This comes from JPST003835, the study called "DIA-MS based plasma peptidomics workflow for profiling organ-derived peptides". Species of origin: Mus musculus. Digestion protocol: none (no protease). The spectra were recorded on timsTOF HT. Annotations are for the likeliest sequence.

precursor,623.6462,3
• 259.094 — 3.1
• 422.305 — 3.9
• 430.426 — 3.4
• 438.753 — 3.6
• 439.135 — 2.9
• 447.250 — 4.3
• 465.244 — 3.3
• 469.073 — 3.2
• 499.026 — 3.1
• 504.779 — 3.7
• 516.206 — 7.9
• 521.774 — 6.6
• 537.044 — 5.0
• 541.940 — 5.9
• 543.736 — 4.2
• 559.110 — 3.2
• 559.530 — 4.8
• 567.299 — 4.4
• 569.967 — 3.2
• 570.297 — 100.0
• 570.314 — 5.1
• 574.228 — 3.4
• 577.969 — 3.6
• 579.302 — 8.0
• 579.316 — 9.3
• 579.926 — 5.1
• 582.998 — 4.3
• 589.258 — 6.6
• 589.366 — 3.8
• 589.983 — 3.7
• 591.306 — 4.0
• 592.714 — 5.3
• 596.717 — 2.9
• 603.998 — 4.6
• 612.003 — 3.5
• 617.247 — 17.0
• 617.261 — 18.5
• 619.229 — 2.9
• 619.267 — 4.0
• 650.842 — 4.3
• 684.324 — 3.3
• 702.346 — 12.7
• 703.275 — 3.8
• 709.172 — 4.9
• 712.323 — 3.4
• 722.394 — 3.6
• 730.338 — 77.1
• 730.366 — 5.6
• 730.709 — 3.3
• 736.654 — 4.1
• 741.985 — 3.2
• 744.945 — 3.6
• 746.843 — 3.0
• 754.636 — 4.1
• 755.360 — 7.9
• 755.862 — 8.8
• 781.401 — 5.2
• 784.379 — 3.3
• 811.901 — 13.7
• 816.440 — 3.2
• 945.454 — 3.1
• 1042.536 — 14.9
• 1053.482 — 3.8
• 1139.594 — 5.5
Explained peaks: y6+ = 816.44, y8+ +PE = 1042.54, y8++ = 521.77, y9+ +P = 1139.59, y9++ = 570.30, b4+ = 516.21, b5+ +T = 617.25, b6+ +I = 730.34, b9+ +PPE = 1053.48, b12++ +YRH = 755.36, b13++ +L = 811.90, b6-H2O+ = 712.32, b12-NH3++ = 746.84, a5+ = 589.26, a6+ = 702.35, int. YRHL = 570.31, b12++ M+1 = 755.86
Best candidate: ERDDTIPPEYRHLLD
Estimated confidence: 99%
Calculated monoisotopic mass: 1867.9064 Da | Explained intensity: 59% | Bond coverage: 7 of 14 | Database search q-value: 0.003 | Taxon: Mus musculus | Neutral mass: 1867.917 Da | Stretches of unproven order: E1-D4, P8-E9, Y10-H12, L14-D15